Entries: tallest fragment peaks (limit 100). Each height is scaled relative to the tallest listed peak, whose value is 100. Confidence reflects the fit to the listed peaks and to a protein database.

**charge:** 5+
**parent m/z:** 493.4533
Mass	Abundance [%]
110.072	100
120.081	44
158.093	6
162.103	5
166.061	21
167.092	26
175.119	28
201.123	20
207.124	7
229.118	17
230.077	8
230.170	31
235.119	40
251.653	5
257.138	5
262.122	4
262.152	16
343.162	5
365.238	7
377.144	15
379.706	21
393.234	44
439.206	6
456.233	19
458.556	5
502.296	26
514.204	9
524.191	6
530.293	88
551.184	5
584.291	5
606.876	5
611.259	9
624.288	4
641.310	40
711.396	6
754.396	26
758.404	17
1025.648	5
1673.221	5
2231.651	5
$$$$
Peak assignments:
ion	m/z
y1	175.119
y2	262.152
y3	456.233
y4	584.291
y5	641.310
y6	754.396
b1	393.234
b2	530.293
b4	758.404
b4^2+	379.706
y1-NH3	158.093
y3-NH3	439.206
y5-NH3	624.288
a1	365.238
a2	502.296
int ID-CO	201.123
int PH-CO	207.124
int ID	229.118
int ND	230.077
int PH	235.119
int NDI	343.162
int FND	377.144
int HFND	514.204
int PHFND	611.259
imm H	110.072
imm F	120.081
intact tag	230.170
Match: [TMT6plex]-YHIDLDPHFNDILGQH[Carbamidomethyl]SR (strong, 90%)
PTMs: a TMT 6/10/11-plex tag on the N-terminus and carbamidomethylation on H16 | Formula: C107[13C]4H164N31[15N]O32 | Precursor error: +0.3 ppm | Backbone bonds with an ion: 9 of 17 | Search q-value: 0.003 | From protein: Casein kinase II subunit alpha' (CSNK2A2, P19784)

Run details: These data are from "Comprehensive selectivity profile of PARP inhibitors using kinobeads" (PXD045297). The biological material was derived from Homo sapiens. Experimental condition: material: lysate mix of HEK293, K-562, HepG2 cells and placenta; method: kinobeads pull-down, TMT labelled. Enzymatic digestion was performed using trypsin.